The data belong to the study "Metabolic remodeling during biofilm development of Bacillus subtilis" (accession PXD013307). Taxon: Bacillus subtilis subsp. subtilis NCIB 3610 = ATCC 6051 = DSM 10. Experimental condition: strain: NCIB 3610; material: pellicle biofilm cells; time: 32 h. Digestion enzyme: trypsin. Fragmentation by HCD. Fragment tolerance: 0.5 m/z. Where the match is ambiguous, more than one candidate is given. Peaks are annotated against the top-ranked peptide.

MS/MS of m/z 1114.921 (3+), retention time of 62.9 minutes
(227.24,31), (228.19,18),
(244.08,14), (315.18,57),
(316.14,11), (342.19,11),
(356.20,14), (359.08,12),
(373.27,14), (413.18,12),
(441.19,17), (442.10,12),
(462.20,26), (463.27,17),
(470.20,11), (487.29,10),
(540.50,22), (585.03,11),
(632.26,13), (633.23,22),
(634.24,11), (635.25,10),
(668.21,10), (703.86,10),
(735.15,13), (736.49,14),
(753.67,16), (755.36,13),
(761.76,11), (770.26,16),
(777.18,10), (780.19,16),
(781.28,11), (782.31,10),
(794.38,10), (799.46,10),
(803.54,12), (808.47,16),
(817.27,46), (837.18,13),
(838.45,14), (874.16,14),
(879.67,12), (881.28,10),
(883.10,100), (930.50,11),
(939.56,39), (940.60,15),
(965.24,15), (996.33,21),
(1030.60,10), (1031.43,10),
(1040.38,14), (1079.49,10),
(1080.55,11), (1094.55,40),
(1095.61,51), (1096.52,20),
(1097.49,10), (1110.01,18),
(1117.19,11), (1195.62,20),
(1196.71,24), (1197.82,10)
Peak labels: 315.18 (y3 +PAK), 462.20 (y4 +F), 632.26 (y6 +AV), 1094.55 (y10), 1195.62 (y11 +T), 227.24 (b2 +II), 356.20 (b3 +E), 817.27 (b14^2+)
Best match: IIEENHTKPEDVVQMLLSATPDLHAVFPAK
Certainty: good
Close rivals: n/a
PTMs: none | Molecular formula: C150H240N38O46S | Monoisotopic mass: 3341.7330 Da | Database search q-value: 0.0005 | Protein: Chorismate mutase AroH (aroH, P19080) | Protein positions: 31-60 | Observed mass: 3341.741 Da